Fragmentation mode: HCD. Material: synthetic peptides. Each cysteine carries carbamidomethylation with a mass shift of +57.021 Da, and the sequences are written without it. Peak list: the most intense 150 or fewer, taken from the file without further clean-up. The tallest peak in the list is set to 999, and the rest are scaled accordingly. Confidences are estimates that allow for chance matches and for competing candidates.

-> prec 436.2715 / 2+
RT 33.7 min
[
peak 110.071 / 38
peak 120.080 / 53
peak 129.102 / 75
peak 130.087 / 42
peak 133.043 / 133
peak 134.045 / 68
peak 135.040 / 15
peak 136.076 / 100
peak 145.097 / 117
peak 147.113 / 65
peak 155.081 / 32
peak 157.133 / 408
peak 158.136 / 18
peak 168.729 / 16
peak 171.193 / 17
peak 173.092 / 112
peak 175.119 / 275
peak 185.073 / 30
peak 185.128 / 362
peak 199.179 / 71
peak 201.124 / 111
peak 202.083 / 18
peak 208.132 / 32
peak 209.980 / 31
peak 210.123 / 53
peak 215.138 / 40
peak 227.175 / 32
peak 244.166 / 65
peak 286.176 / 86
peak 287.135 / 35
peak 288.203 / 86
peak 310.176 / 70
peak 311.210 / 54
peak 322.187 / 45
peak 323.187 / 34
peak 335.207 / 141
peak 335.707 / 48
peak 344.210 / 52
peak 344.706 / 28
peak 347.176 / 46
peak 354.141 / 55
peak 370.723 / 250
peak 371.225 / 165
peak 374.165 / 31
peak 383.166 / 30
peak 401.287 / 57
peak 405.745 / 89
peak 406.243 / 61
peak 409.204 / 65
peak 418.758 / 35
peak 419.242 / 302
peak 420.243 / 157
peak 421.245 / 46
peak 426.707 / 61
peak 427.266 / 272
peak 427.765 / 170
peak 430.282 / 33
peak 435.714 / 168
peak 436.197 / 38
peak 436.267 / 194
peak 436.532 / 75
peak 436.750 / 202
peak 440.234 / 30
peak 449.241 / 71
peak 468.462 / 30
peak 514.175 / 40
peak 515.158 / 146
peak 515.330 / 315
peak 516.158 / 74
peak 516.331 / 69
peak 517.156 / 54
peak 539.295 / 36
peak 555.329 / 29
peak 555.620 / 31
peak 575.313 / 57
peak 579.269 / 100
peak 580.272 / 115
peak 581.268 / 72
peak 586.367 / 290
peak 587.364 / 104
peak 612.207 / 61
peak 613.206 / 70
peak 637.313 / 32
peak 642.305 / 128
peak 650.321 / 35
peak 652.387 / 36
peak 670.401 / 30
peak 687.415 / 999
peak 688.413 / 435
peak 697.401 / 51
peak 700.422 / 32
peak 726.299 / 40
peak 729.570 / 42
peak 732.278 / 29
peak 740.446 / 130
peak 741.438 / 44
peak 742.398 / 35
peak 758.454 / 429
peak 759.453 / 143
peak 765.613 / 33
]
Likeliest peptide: LATANLLR
Match confidence: very high
PTMs: none
Monoisotopic mass: 870.5287 Da
Precursor error: -0.3 ppm
Matched intensity: 55%
Observed mass: 870.528 Da
Assigned peaks: y6+ (687.415); y6+ isotope (688.413); y7+ (758.454); a2+ (157.133); b2+ (185.128); y4+ (515.330); y5+ (586.367); y1+ (175.119); precursor-H2O++ (427.266); y7-H2O++ (370.723); precursor-H2O++ isotope (427.765); y7-H2O++ isotope (371.225); y7+ isotope (759.453); y6-H2O++ (335.207); y7-H2O+ (740.446); int. AT-CO (145.097); int. AT (173.092); b3+ (286.176); y2+ (288.203); int. LL-CO (199.179); y4+ isotope (516.331); y3+ (401.287); y6++ (344.210); y6-H2O++ isotope (335.707); int. TAN (287.135); int. AT-H2O (155.081); int. LL (227.175); a2+ isotope (158.136)